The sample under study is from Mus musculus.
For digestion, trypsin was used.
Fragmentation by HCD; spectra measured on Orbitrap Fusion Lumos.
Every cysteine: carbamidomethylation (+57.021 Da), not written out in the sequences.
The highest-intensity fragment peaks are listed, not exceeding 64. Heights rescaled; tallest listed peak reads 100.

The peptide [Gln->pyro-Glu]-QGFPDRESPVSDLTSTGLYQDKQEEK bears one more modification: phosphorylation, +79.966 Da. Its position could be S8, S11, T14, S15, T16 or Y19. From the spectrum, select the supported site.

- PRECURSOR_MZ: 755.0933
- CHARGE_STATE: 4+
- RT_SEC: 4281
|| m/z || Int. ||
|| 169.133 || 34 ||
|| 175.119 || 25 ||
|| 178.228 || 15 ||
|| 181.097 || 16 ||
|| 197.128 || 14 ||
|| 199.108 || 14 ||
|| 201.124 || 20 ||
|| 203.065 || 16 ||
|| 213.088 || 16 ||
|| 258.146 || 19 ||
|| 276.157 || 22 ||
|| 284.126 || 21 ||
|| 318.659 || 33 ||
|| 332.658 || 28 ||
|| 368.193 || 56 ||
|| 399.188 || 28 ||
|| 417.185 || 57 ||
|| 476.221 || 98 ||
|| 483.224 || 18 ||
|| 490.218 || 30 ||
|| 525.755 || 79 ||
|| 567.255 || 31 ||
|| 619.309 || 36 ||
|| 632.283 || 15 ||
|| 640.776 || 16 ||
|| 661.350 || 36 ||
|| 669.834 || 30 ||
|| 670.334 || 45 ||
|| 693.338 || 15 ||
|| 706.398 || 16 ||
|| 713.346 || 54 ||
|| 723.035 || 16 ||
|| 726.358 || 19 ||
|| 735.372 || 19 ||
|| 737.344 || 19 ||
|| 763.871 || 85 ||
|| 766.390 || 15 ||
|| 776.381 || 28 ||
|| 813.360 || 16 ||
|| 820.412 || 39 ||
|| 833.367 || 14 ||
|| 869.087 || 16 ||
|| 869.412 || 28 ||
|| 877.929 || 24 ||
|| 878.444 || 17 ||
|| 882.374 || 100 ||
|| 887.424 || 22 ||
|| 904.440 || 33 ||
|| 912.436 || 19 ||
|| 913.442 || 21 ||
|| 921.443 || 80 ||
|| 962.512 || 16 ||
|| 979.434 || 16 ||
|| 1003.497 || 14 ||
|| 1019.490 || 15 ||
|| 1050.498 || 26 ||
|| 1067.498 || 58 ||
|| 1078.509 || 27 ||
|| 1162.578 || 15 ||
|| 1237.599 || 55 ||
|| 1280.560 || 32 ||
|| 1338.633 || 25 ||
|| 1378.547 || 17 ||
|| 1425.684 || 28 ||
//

Result: site S8, [Gln->pyro-Glu]-QGFPDRES[Phospho]PVSDLTSTGLYQDKQEEK. Fits S8, not S11: y16(2+) at 921.443 and y18(2+) at 1019.490. y13(2+) at 763.871, y14(2+) at 820.412 and y16(2+) at 921.443 will fit S8 but will not fit T14. S8 fits y12(2+) at 713.346, y13(2+) at 763.871 and y16(2+) at 921.443; the alternative, S15, fails to.

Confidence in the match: 99%
Peak identities:
m/z 169.133: internal PV-28
m/z 197.128: internal PV
m/z 203.065: internal SD
m/z 213.088: internal PD
m/z 258.146: y2-18
m/z 276.157: y2
m/z 399.188: internal PVSD
m/z 490.218: b9-98(2+)
m/z 619.309: y10(2+)
m/z 640.776: b12-98(2+)
m/z 661.350: y5
m/z 669.834: y11(2+)
m/z 670.334: y11(2+) M+1
m/z 713.346: y12(2+)
m/z 763.871: y13(2+)
m/z 776.381: y6
m/z 813.360: b7
m/z 820.412: y14(2+)
m/z 869.412: y15-17(2+)
m/z 877.929: y15(2+)
m/z 882.374: b8-98
m/z 887.424: y7-17
m/z 904.440: y7
m/z 912.436: y16-18(2+)
m/z 921.443: y16(2+)
m/z 979.434: b9-98
m/z 1019.490: y18(2+)
m/z 1067.498: y8
m/z 1078.509: b10-98
m/z 1162.578: y9-18
m/z 1237.599: y10
m/z 1280.560: b12-98
m/z 1338.633: y11
m/z 1378.547: b12
m/z 1425.684: y12